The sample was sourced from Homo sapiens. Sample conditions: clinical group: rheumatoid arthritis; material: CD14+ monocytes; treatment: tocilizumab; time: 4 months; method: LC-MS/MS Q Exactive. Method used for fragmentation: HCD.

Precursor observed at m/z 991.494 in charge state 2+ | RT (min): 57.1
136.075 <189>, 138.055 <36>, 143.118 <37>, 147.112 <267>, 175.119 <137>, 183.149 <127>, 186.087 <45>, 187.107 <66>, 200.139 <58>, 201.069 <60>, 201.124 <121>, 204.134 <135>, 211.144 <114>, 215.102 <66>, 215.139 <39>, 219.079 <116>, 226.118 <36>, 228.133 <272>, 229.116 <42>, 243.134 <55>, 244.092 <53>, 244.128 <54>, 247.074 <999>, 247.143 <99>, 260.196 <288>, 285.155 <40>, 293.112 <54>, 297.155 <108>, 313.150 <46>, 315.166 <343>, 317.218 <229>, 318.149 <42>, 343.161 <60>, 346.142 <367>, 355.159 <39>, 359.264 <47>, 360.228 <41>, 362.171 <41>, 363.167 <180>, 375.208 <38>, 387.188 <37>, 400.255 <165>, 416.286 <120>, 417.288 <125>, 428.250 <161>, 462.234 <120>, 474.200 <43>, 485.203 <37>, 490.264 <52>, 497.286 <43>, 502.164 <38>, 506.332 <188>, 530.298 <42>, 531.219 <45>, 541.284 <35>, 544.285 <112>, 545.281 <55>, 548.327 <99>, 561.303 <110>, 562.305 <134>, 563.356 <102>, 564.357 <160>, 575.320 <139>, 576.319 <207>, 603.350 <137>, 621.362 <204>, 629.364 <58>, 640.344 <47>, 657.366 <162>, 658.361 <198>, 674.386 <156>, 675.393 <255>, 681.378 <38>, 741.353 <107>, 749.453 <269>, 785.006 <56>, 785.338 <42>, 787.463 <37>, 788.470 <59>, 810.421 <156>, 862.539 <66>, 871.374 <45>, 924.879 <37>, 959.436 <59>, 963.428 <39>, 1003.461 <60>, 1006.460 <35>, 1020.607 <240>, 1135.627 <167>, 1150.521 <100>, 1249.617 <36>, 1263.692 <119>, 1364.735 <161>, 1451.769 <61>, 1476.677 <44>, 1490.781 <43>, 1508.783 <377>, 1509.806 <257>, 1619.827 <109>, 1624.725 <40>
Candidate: MDVQGSTQDSAIKDFVLK
Certainty: near certain
Modified residues: none
Theoretical neutral mass: 1980.9826 Da
Organism: Homo sapiens
Precursor neutral mass: 1980.973 Da
Order not shown by the fragments: M1-D2, S10-A11
Explained peaks: 147.112: y1, 219.079: a2, 247.074: b2, 260.196: y2, 285.155: int. VQG, 318.149: a3, 343.161: int. DVQ, 346.142: b3, 359.264: y3, 360.228: int. FVL, 362.171: int. DFV, 387.188: int. DSAI, 400.255: int. SAIK, 428.250: int. AIKD, 474.200: b4, 490.264: int. KDFV, 506.332: y4, 531.219: b5, 603.350: y5-H2O, 621.362: y5, 749.453: y6, 810.421: y15-NH3++, 862.539: y7, 1020.607: y9, 1135.627: y10, 1263.692: y11, 1364.735: y12, 1451.769: y13, 1490.781: y14-H2O, 1508.783: y14, 1619.827: y15-NH3